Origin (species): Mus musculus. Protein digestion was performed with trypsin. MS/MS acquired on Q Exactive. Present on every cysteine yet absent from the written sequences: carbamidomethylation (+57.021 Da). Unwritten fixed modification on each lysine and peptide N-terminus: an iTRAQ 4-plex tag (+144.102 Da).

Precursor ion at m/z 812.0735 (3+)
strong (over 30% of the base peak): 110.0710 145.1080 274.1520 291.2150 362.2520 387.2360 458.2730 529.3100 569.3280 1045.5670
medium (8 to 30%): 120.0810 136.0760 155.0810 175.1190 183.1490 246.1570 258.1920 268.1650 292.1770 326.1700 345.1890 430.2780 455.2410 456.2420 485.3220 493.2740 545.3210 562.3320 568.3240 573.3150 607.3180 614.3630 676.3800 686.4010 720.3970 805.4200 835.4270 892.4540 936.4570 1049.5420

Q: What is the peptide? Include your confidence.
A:
1) EAIAFTDCSHLPLDLNSDK (confidence 99%)

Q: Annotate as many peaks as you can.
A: 291.2150 = y(1), 110.0710 = imm H, 274.1520 = b(1), 145.1080 = intact tag, 529.3100 = b(4), 1045.5670 = y(8), 458.2730 = b(3), 345.1890 = b(2), 246.1570 = a(1), 676.3800 = b(5), 120.0810 = imm F, 456.2420 = int. LDLN, 892.4540 = b(7), 326.1700 = int. PLD, 720.3970 = y(5), 493.2740 = y(3), 607.3180 = y(4), 835.4270 = y(6), 430.2780 = a(3)

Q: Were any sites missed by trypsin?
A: It has none.

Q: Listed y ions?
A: y1, y3, y4, y5, y6 and y8.

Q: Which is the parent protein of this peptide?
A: Nuclear pore membrane glycoprotein 210-like (Nup210l, Q9D2F7), residues 575 to 593.

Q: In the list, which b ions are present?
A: b1, b2, b3, b4, b5 and b7.